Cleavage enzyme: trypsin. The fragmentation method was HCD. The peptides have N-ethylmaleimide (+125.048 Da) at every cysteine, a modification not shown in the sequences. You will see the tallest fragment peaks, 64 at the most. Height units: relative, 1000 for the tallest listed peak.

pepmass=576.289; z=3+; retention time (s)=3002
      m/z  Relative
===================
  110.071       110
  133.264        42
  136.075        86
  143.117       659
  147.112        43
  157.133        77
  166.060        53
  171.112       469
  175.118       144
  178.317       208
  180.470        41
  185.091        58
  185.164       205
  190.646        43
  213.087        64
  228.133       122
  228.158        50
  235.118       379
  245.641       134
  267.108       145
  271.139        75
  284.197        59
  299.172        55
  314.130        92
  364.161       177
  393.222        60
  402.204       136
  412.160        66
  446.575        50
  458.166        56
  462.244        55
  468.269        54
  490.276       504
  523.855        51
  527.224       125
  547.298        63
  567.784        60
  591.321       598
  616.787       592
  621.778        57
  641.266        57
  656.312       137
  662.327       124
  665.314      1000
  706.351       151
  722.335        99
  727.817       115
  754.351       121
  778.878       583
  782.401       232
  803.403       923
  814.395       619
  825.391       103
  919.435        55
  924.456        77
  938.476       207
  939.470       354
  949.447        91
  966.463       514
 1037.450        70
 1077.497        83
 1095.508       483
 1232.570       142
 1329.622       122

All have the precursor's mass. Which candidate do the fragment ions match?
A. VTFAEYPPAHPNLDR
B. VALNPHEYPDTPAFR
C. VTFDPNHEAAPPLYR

B

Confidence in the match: 99%
Interpreted peaks: y11++ (665.31) | y7 (803.40) | a2 (143.12) | y14++ (814.40) | y5 (591.32) | y10++ (616.79) | y13++ (778.88) | y8 (966.46) | y4 (490.28) | y9 (1095.51) | b2 (171.11) | int PH (235.12) | int PHE (364.16) | y6 (706.35) | int HE (267.11) | y1 (175.12) | y10 (1232.57) | y11-H2O++ (656.31) | y7++ (402.20) | y4++ (245.64) | int PHEY (527.22) | int LN (228.13) | y11 (1329.62) | imm(H) (110.07) | y12++ (722.34) | y8-NH3 (949.45) | imm(Y) (136.08) | y9-H2O (1077.50) | b8 (924.46) | int PD (213.09) | y3 (393.22) | b3 (284.20) | int PD-CO (185.09) | int LNPH (462.24) | int ALN (299.17)